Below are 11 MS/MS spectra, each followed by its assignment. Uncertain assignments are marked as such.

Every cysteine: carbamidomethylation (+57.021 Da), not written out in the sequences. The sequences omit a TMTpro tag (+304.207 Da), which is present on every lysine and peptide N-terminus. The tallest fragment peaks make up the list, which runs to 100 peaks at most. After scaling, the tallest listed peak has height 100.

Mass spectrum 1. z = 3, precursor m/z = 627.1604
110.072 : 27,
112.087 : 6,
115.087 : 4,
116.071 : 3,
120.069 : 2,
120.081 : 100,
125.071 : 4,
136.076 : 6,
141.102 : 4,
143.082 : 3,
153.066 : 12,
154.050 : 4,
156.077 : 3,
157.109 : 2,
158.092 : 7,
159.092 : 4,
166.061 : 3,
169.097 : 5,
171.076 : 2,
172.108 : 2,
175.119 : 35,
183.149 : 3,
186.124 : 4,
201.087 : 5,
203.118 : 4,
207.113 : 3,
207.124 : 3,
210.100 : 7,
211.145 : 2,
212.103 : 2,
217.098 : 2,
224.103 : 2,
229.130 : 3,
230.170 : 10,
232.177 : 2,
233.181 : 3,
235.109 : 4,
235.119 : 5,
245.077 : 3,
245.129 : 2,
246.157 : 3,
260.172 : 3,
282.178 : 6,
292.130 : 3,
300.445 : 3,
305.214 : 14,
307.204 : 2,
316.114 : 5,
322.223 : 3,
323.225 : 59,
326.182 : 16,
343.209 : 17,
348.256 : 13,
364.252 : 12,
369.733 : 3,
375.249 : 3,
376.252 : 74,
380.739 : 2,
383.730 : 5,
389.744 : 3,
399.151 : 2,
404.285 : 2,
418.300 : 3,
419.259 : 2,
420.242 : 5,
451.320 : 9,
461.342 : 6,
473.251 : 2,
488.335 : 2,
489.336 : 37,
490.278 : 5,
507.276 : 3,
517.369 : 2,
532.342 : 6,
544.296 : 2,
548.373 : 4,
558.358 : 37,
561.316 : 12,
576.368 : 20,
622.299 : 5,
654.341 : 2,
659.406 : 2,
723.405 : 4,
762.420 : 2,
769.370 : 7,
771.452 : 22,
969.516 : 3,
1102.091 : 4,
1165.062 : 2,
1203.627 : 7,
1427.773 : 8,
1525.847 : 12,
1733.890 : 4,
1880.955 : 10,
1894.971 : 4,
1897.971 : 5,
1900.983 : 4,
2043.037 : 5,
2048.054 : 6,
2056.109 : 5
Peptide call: unidentified
Precursor neutral mass: 1878.459 Da

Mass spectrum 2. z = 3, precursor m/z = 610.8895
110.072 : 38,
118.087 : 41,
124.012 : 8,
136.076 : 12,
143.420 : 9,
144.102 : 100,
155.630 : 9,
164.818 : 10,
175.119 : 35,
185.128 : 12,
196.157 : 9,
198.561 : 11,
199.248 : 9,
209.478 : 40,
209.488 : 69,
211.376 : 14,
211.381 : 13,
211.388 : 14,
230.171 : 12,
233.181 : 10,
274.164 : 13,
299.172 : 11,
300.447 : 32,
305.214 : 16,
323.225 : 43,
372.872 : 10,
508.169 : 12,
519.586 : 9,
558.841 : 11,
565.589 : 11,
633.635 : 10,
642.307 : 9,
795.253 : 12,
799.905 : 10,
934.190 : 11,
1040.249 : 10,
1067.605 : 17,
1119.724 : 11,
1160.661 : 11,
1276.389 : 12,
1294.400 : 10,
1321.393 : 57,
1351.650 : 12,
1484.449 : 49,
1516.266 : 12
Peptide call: unidentified
Precursor neutral mass: 1829.647 Da

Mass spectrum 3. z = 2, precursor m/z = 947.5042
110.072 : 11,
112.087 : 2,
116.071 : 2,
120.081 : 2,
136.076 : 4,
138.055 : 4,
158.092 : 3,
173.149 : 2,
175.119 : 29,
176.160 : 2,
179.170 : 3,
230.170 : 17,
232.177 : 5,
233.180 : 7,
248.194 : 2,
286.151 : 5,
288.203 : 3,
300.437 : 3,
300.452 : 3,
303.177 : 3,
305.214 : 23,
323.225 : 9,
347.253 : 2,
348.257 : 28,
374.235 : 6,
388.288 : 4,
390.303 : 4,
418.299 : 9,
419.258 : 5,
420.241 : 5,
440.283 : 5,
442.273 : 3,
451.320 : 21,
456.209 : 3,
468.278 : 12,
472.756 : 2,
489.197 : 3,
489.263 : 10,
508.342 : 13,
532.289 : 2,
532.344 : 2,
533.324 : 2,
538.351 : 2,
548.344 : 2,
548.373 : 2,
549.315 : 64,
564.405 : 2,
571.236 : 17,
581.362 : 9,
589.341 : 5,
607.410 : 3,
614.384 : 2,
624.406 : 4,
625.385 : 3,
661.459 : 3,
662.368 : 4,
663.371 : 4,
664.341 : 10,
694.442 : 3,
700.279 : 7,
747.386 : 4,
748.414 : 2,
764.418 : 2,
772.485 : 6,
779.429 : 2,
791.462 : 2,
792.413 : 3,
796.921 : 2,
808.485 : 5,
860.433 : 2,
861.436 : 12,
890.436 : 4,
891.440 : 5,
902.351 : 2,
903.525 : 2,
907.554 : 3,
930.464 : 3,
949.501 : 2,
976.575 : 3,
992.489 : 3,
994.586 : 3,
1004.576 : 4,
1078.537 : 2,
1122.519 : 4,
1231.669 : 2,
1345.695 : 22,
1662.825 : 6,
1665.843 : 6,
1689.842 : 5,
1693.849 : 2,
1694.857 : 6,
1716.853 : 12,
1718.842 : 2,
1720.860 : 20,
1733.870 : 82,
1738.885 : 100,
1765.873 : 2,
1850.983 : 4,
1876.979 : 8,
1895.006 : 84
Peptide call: unknown
Precursor neutral mass: 1892.994 Da

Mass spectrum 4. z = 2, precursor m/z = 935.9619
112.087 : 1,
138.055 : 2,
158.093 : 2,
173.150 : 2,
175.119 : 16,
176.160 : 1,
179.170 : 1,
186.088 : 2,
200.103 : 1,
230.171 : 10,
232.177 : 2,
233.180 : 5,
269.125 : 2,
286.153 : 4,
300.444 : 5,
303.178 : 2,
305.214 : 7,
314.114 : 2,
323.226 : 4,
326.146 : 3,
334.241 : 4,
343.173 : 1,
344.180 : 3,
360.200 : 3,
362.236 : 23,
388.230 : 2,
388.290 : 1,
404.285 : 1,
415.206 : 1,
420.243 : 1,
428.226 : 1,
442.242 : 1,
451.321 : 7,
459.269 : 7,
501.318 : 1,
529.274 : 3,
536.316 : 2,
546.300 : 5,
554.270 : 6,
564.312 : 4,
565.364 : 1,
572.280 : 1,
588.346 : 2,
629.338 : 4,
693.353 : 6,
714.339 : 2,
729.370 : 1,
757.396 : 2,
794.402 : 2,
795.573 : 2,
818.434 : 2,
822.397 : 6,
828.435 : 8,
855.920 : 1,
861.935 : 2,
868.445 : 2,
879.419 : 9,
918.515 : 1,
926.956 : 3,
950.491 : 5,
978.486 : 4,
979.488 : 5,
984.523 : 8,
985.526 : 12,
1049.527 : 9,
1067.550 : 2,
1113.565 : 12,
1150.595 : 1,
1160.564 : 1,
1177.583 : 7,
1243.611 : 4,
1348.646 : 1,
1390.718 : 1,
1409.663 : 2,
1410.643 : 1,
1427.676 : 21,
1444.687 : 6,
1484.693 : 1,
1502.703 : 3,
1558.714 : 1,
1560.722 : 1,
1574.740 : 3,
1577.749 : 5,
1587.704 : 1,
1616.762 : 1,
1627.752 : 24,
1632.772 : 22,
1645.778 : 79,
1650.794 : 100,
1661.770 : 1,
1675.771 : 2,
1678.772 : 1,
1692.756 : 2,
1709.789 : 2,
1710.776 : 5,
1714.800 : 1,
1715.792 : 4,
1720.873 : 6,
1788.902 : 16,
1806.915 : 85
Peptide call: no confident match
Precursor neutral mass: 1869.909 Da

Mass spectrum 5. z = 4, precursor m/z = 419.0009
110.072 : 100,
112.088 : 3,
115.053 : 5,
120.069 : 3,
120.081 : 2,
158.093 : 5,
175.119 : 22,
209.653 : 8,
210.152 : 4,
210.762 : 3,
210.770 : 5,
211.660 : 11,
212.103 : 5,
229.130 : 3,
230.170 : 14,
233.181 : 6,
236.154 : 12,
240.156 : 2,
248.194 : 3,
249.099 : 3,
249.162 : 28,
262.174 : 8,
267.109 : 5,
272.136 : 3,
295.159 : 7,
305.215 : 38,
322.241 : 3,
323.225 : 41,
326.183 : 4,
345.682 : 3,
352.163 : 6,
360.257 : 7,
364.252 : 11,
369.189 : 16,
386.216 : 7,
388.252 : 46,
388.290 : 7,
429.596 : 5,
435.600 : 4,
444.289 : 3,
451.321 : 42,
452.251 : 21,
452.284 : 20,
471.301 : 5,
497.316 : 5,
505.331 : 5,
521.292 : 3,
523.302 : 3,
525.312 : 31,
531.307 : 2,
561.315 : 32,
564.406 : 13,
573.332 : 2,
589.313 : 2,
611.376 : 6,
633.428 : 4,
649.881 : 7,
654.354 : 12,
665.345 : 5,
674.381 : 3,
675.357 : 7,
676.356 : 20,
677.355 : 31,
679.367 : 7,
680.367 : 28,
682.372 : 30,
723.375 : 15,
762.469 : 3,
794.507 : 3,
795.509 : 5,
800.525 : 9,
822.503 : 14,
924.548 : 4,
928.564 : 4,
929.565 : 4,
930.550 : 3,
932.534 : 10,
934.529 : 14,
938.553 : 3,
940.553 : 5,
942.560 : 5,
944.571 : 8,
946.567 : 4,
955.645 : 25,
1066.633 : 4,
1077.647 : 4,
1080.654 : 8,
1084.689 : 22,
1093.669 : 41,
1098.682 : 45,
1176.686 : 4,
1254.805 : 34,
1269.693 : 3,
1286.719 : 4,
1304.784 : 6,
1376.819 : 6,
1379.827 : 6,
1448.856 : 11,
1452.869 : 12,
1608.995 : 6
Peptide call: unknown
Precursor neutral mass: 1671.974 Da

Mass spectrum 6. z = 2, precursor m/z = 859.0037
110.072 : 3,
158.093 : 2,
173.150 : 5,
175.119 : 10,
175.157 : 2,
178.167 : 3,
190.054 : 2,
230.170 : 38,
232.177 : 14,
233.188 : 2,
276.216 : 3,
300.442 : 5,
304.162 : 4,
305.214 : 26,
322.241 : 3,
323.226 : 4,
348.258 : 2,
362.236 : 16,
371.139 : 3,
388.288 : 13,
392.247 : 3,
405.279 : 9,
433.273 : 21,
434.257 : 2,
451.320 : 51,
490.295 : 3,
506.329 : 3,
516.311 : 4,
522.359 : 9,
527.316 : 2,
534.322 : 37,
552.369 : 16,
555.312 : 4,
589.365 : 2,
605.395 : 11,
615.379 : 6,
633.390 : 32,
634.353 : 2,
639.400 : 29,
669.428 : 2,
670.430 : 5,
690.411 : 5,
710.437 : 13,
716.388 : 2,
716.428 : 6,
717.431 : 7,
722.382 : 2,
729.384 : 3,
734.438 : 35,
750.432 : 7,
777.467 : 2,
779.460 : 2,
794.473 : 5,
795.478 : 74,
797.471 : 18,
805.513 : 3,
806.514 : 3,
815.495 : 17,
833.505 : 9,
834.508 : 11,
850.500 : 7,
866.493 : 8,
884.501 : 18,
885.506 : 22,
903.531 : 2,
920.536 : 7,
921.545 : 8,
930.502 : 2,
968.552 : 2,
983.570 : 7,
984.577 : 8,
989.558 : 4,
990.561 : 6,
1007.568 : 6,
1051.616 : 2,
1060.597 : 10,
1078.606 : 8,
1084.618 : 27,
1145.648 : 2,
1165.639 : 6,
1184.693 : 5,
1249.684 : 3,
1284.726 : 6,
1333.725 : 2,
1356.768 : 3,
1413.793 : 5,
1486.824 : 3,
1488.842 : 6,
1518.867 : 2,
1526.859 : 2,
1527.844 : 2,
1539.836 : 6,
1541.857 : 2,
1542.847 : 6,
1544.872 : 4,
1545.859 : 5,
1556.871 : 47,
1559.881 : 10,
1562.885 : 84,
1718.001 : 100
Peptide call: no reliable match
Precursor neutral mass: 1715.993 Da

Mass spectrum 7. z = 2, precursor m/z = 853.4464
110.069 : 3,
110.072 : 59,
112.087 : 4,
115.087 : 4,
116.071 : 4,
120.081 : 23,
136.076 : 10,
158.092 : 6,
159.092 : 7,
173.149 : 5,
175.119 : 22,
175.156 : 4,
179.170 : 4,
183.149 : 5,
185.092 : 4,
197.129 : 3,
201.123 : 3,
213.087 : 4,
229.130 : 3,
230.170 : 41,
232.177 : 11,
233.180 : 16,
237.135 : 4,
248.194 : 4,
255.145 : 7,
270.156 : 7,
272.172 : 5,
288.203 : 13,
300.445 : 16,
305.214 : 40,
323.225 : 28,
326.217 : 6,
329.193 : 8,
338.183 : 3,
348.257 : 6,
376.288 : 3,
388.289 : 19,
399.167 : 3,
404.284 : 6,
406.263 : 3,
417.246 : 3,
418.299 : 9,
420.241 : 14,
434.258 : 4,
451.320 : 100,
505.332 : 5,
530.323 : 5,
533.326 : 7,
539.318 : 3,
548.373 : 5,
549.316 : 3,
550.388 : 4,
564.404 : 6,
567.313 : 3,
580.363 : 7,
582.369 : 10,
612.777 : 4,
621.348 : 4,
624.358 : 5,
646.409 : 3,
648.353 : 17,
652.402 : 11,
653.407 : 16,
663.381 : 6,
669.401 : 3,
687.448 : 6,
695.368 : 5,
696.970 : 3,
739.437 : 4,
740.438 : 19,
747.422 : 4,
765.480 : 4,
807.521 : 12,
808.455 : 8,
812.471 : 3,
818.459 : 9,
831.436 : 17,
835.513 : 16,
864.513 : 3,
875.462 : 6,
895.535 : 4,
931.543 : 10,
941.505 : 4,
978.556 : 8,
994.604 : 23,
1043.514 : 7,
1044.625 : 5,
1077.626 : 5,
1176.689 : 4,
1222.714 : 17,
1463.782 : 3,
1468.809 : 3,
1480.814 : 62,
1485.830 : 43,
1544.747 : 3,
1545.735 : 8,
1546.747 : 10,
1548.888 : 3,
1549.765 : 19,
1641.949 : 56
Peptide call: none found
Precursor neutral mass: 1704.878 Da

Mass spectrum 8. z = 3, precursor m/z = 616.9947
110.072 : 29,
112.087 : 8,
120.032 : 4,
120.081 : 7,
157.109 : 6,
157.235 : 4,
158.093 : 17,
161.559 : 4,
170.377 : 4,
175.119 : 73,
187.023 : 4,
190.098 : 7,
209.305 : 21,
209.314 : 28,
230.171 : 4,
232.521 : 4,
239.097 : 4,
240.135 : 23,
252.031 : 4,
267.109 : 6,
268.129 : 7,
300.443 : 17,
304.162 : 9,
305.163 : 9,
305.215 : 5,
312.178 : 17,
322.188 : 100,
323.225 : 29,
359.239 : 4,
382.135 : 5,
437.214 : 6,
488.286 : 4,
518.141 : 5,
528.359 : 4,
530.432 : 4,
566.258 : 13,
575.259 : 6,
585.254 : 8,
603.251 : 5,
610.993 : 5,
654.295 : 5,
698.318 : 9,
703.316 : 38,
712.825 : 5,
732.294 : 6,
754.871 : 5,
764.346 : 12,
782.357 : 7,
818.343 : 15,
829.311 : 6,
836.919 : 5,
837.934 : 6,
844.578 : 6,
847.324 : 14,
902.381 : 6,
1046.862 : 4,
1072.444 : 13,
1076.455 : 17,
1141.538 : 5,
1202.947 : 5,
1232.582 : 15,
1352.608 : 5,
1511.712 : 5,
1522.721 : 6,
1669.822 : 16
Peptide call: no confident match
Precursor neutral mass: 1847.962 Da

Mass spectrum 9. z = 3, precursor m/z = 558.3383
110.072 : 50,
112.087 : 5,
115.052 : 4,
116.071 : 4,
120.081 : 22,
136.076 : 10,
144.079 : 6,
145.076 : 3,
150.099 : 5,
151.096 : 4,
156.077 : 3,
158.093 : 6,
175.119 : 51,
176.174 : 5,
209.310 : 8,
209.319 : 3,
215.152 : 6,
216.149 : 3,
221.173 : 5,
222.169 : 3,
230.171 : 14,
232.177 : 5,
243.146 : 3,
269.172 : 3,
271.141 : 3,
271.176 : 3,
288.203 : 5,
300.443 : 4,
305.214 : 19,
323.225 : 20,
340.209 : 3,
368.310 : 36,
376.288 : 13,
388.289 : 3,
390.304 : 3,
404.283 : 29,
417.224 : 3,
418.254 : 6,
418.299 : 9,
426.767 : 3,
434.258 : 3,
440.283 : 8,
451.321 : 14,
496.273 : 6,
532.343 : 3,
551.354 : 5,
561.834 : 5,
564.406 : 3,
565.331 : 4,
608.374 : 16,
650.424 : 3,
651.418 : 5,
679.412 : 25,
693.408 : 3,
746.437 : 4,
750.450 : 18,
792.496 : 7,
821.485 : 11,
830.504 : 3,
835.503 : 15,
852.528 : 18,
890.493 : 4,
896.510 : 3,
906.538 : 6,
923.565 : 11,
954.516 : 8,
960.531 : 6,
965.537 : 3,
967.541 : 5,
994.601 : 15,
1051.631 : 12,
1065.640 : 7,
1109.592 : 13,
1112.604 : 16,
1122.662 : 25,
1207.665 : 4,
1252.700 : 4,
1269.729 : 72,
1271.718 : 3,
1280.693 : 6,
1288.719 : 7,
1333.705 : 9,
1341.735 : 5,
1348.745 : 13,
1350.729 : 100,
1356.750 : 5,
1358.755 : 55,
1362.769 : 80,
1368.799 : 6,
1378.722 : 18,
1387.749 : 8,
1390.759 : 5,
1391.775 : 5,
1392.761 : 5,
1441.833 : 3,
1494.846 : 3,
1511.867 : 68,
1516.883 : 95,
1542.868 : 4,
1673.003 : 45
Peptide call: unknown
Precursor neutral mass: 1671.993 Da

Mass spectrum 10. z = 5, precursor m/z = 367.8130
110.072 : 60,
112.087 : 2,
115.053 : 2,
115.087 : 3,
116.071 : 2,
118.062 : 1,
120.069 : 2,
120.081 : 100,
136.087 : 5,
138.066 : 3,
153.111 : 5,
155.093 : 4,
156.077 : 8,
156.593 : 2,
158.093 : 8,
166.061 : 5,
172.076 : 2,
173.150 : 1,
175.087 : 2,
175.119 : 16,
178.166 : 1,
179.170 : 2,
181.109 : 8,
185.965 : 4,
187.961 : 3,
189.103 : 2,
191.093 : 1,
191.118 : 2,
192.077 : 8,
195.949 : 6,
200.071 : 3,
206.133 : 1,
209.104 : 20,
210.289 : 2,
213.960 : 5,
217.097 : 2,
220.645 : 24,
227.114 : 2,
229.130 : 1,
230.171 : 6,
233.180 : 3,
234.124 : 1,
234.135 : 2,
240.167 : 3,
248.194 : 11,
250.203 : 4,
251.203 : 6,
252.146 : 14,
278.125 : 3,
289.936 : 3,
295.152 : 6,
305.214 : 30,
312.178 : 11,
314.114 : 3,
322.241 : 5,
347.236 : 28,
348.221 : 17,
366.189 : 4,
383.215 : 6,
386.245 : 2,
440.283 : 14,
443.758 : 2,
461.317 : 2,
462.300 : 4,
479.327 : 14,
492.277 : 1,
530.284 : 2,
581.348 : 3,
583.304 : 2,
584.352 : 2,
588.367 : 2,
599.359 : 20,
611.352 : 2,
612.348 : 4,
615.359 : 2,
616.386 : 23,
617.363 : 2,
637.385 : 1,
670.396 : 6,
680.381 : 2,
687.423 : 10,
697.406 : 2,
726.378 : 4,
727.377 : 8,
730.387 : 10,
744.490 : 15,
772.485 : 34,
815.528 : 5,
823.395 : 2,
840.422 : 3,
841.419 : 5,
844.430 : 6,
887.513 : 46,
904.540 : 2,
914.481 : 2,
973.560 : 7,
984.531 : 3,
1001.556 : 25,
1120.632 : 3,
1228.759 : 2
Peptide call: unidentified
Precursor neutral mass: 1834.029 Da

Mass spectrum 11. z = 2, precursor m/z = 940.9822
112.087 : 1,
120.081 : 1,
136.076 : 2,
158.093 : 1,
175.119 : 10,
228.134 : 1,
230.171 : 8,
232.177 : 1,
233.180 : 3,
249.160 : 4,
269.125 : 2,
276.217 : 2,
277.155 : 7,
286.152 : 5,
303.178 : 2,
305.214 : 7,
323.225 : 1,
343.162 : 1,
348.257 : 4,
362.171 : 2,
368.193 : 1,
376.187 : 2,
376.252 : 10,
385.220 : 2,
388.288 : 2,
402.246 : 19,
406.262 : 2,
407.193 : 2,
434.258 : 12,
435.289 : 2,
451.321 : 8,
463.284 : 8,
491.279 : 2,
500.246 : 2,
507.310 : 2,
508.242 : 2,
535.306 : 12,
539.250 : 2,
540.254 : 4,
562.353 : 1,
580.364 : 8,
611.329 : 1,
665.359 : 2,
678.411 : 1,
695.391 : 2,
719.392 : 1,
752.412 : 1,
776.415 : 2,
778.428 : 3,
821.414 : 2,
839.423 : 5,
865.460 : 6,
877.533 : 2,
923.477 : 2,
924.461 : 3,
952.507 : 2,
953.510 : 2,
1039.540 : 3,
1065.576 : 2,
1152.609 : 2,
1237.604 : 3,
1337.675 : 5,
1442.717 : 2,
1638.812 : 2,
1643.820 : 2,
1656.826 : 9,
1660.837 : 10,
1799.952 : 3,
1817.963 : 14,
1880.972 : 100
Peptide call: unidentified
Precursor neutral mass: 1879.950 Da

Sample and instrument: Sample origin: Homo sapiens. Proteins were digested with trypsin. The instrument used was Q Exactive HF-X. Fragment m/z values are singly charged equivalents where a charge could be assigned, and as recorded otherwise.